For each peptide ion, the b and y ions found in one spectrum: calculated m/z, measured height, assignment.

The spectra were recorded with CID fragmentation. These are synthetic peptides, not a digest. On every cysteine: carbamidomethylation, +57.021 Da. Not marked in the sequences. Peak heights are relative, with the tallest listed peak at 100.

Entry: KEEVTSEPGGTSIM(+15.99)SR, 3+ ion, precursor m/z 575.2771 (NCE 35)
1014.474   3 (b(10))
957.452   4 (b(9))
921.446   4 (y(9))
824.393   3 (y(8))
803.378   83 (b(7))
767.372   4 (y(7))
731.840   5 (b(14)^2)
710.350   4 (y(6))
674.336   5 (b(6))
658.322   5 (b(13)^2)
619.788   4 (y(12)^2)
609.302   15 (y(5))
601.780   10 (b(12)^2)
587.304   6 (b(5))
569.264   3 (y(11)^2)
558.264   14 (b(11)^2)
525.748   3 (y(10)^2)
522.270   14 (y(4))
507.741   5 (b(10)^2)
486.256   5 (b(4))
479.230   3 (b(9)^2)
461.227   100 (y(9)^2)
450.719   4 (b(8)^2)
409.186   9 (y(3))
402.193   3 (b(7)^2)
384.189   5 (y(7)^2)
355.679   4 (y(6)^2)
305.155   3 (y(5)^2)
262.151   3 (y(2))

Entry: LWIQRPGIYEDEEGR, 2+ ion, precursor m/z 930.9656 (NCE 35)
1686.812   5 (b(14))
1629.791   23 (b(13))
1500.748   19 (b(12))
1371.706   100 (b(11))
1256.679   28 (b(10))
1164.517   80 (y(10))
1127.636   7 (b(9))
1067.464   4 (y(9))
1010.443   5 (y(8))
964.573   12 (b(8))
897.358   15 (y(7))
874.424   8 (y(14)^2)
851.489   7 (b(7))
843.910   3 (b(14)^2)
815.399   4 (b(13)^2)
781.384   14 (y(13)^2)
734.295   5 (y(6))
724.842   3 (y(12)^2)
697.414   26 (b(5))
686.356   3 (b(11)^2)
660.813   12 (y(11)^2)
628.843   3 (b(10)^2)
605.253   20 (y(5))
582.762   7 (y(10)^2)
541.313   4 (b(4))
490.226   50 (y(4))
413.255   4 (b(3))
361.183   11 (y(3))
300.171   7 (b(2))

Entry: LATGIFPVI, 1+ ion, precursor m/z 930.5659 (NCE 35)
799.471   57 (b(8))
746.445   24 (y(7))
700.403   6 (b(7))
645.397   2 (y(6))
603.350   100 (b(6))
475.292   60 (y(4))
456.282   7 (b(5))
343.198   2 (b(4))
328.223   17 (y(3))

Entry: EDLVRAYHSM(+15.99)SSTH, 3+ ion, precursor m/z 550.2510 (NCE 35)
984.490   19 (b(8))
847.431   50 (b(7))
802.315   14 (y(7))
760.352   31 (y(13)^2)
747.338   78 (b(13)^2)
702.838   61 (y(12)^2)
696.814   44 (b(12)^2)
684.367   22 (b(6))
665.256   100 (y(6))
653.298   33 (b(11)^2)
646.296   53 (y(11)^2)
613.330   14 (b(5))
609.782   19 (b(10)^2)
596.762   28 (y(10)^2)
578.224   25 (y(5))
536.265   14 (b(9)^2)
518.711   39 (y(9)^2)
492.749   61 (b(8)^2)
483.193   11 (y(8)^2)
457.229   25 (b(4))
431.188   31 (y(4))
424.219   6 (b(7)^2)
401.661   19 (y(7)^2)
358.161   6 (b(3))
344.156   8 (y(3))
333.132   17 (y(6)^2)
257.124   6 (y(2))
245.077   17 (b(2))
156.077   14 (y(1))

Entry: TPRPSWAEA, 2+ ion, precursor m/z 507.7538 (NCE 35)
925.453   2 (b(8))
796.410   22 (b(7))
725.373   11 (b(6))
660.299   4 (y(6))
539.294   2 (b(5))
476.214   1 (y(4))
463.230   100 (b(8)^2)
398.709   13 (b(7)^2)
363.190   1 (b(6)^2)
355.209   4 (b(3))
290.135   2 (y(3))
219.098   3 (y(2))

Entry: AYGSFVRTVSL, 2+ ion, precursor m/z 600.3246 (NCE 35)
1068.547   5 (b(10))
981.515   100 (b(9))
965.541   32 (y(9))
908.520   7 (y(8))
882.447   8 (b(8))
821.488   18 (y(7))
781.399   10 (b(7))
674.420   29 (y(6))
625.298   8 (b(6))
575.351   23 (y(5))
564.806   6 (y(10)^2)
534.777   47 (b(10)^2)
526.230   30 (b(5))
491.261   24 (b(9)^2)
483.274   7 (y(9)^2)
454.764   1 (y(8)^2)
441.727   2 (b(8)^2)
419.250   3 (y(4))
379.161   5 (b(4))
318.202   2 (y(3))
292.129   3 (b(3))
235.108   7 (b(2))
219.134   33 (y(2))

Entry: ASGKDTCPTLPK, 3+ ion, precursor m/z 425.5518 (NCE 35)
720.298   15 (b(7))
602.306   53 (y(11)^2)
564.771   2 (b(11)^2)
558.790   78 (y(10)^2)
555.350   100 (y(5))
530.279   5 (y(9)^2)
516.245   3 (b(10)^2)
459.220   5 (b(5))
458.297   6 (y(4))
408.718   4 (y(7)^2)
360.653   59 (b(7)^2)
358.194   4 (y(6)^2)
357.250   4 (y(3))
344.193   1 (b(4))
280.637   3 (b(6)^2)
278.179   49 (y(5)^2)
244.166   6 (y(2))
159.076   15 (b(2))

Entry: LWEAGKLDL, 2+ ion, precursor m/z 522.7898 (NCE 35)
931.488   4 (y(8))
913.478   11 (b(8))
798.451   6 (b(7))
745.409   100 (y(7))
685.367   3 (b(6))
616.366   34 (y(6))
557.272   1 (b(5))
545.329   20 (y(5))
500.250   16 (b(4))
488.308   2 (y(4))
466.248   11 (y(8)^2)
457.243   18 (b(8)^2)
429.213   13 (b(3))
360.213   1 (y(3))
300.171   57 (b(2))
273.168   2 (y(5)^2)
247.129   3 (y(2))

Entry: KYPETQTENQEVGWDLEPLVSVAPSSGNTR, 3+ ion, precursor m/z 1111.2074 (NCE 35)
1918.882   2 (b(16))
1884.945   4 (y(18))
1690.771   3 (b(14))
1641.844   4 (y(16))
1579.252   1 (b(29)^2)
1528.728   3 (b(28)^2)
1526.817   3 (y(15))
1520.728   8 (y(28)^2)
1504.691   2 (b(13))
1471.706   1 (b(27)^2)
1447.670   12 (b(12))
1443.196   2 (b(26)^2)
1413.733   14 (y(14))
1407.681   1 (y(26)^2)
1399.680   3 (b(25)^2)
1357.157   1 (y(25)^2)
1356.164   1 (b(24)^2)
1348.602   6 (b(11))
1307.637   70 (b(23)^2)
1293.128   3 (y(24)^2)
1284.691   79 (y(13))
1272.119   37 (b(22)^2)
1242.604   3 (y(23)^2)
1222.584   13 (b(21)^2)
1219.559   3 (b(10))
1187.638   3 (y(12))
1179.068   40 (b(20)^2)
1178.082   3 (y(22)^2)
1129.534   3 (b(19)^2)
1121.061   3 (y(21)^2)
1091.500   3 (b(9))
1074.554   19 (y(11))
1072.992   4 (b(18)^2)
1057.032   3 (y(20)^2)
1024.466   53 (b(17)^2)
992.510   3 (y(19)^2)
977.457   15 (b(8))
975.485   74 (y(10))
959.945   5 (b(16)^2)
942.976   4 (y(18)^2)
914.465   4 (y(17)^2)
903.402   8 (b(15)^2)
888.453   20 (y(9))
848.415   2 (b(7))
845.889   2 (b(14)^2)
789.385   94 (y(8))
752.849   2 (b(13)^2)
747.367   2 (b(6))
724.339   3 (b(12)^2)
718.348   100 (y(7))
642.849   17 (y(13)^2)
621.295   1 (y(6))
619.309   3 (b(5))
594.323   1 (y(12)^2)
534.263   2 (y(5))
518.261   2 (b(4))

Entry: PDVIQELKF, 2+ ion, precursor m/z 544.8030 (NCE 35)
991.546   10 (y(8))
923.520   48 (b(8))
876.519   23 (y(7))
795.425   74 (b(7))
777.451   38 (y(6))
682.341   31 (b(6))
664.366   36 (y(5))
553.298   8 (b(5))
536.308   100 (y(4))
496.277   5 (y(8)^2)
462.263   90 (b(8)^2)
438.763   5 (y(7)^2)
425.239   20 (b(4))
407.265   26 (y(3))
389.229   7 (y(6)^2)
312.155   34 (b(3))
294.181   30 (y(2))
213.087   28 (b(2))
166.086   26 (y(1))

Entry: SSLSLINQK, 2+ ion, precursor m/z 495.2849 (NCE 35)
843.457   5 (b(8))
815.499   33 (y(7))
715.398   6 (b(7))
702.414   78 (y(6))
615.382   31 (y(5))
601.356   48 (b(6))
502.298   70 (y(4))
488.271   19 (b(5))
451.769   28 (y(8)^2)
408.253   66 (y(7)^2)
389.214   100 (y(3))
375.187   17 (b(4))
288.155   8 (b(3))
275.171   6 (y(2))
175.071   6 (b(2))
147.113   3 (y(1))

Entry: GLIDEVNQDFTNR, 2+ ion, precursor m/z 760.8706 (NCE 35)
1350.628   1 (y(11))
1346.622   5 (b(12))
1237.544   30 (y(10))
1232.579   7 (b(11))
1131.532   19 (b(10))
1122.517   17 (y(9))
993.475   40 (y(8))
984.463   14 (b(9))
894.406   100 (y(7))
869.436   18 (b(8))
780.363   30 (y(6))
741.378   8 (b(7))
675.818   28 (y(11)^2)
652.305   53 (y(5))
627.335   28 (b(6))
619.276   5 (y(10)^2)
537.278   30 (y(4))
528.266   9 (b(5))
497.241   2 (y(8)^2)
399.224   7 (b(4))
390.210   33 (y(3))
289.162   9 (y(2))
284.197   5 (b(3))